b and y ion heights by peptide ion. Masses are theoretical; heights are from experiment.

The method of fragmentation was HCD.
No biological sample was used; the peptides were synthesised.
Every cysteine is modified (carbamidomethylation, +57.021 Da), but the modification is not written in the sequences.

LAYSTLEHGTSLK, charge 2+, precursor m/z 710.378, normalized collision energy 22
147.113	110	y1
185.128	150	b2
260.197	40	y2
347.229	60	y3
348.192	100	b3
435.224	50	b4
448.277	30	y4
493.269	30	y9^2
505.298	180	y5
536.271	40	b5
536.785	170	y10^2
618.317	999	y11^2
642.357	210	y6
649.356	50	b6
653.836	310	y12^2
771.400	250	y7
778.398	60	b7
884.484	190	y8
915.457	80	b8
972.479	20	b9
985.531	160	y9
1072.563	260	y10
1160.558	30	b11
1235.627	140	y11
1273.642	70	b12
1306.664	20	y12

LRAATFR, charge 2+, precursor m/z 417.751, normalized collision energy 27
175.119	440	y1
270.192	150	b2
322.187	80	y2
341.230	20	b3
361.209	100	y6^2
412.267	50	b4
423.235	60	y3
494.272	180	y4
513.314	240	b5
565.309	999	y5
660.383	400	b6
721.410	60	y6

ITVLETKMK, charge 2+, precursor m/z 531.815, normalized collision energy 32
147.113	180	y1
215.139	559	b2
278.153	110	y2
314.207	90	b3
375.215	80	y6^2
406.248	110	y3
424.749	200	y7^2
427.292	20	b4
475.273	200	y8^2
507.296	330	y4
636.339	539	y5
749.423	999	y6
848.491	979	y7
916.517	20	b8
949.539	569	y8

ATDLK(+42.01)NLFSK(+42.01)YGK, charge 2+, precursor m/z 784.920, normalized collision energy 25
147.113	40	y1
173.092	60	b2
204.134	370	y2
288.119	370	b3
367.198	360	y3
401.203	200	b4
537.303	160	y4
571.309	280	b5
584.822	160	y9^2
624.335	529	y5
641.364	170	y10^2
685.352	100	b6
698.877	120	y11^2
749.401	60	y12^2
771.404	769	y6
798.436	180	b7
884.488	290	y7
945.504	100	b8
998.531	999	y8
1032.536	20	b9
1168.636	549	y9
1202.642	40	b10
1281.720	90	y10
1365.705	60	b11
1396.747	100	y11
1422.726	10	b12